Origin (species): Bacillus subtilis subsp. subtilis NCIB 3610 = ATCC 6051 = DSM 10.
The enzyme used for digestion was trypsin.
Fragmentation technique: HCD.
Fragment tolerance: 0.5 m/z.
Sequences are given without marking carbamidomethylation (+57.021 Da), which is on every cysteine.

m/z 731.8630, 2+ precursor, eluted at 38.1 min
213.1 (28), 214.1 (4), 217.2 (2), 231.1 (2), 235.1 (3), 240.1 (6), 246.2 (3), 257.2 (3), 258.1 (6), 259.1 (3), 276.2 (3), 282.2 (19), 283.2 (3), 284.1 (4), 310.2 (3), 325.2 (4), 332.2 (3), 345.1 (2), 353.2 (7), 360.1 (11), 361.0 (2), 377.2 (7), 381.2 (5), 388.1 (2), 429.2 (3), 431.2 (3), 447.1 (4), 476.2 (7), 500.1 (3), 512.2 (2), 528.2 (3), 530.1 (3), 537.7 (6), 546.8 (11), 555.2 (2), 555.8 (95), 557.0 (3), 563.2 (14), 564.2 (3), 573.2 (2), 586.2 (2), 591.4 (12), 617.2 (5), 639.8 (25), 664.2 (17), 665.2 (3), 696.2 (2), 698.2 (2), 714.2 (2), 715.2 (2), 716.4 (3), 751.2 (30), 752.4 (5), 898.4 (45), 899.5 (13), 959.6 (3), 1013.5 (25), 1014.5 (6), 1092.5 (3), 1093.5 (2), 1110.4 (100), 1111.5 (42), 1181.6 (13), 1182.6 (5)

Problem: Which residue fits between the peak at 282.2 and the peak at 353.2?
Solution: The spacing comes out at 71.0. That corresponds to alanine (A), residue mass 71.0.

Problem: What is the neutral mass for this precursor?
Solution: 1461.711 Da, which is the difference m/z − 1.00728 multiplied by 2.

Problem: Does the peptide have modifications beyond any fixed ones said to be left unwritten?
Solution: None to report.

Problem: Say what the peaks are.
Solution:
y10 1110.4
y10++ 555.8
y8 898.4
y10 iso1 1111.5
y7 751.2
y9 1013.5
y12++ 639.8
b3 282.2
y6 664.2
y5 563.2
y11 1181.6
y8 iso1 899.5
y11++ 591.4
y3-NH3 360.1
y10-H2O++ 546.8
y3 377.2
y4 476.2
b4 353.2
y9 iso1 1014.5
y11 iso1 1182.6
y7 iso1 752.4
a4 325.2
y10-H2O 1092.5
y5 iso1 564.2
y6 iso1 665.2
y3-NH3 iso1 361.0

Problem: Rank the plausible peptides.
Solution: ALPAPDFSTSVSDR
Confidence: firm, 99%
Also possible: nothing close

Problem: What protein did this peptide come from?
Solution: Dimodular nonribosomal peptide synthase (dhbF, P45745), residues 947 to 960.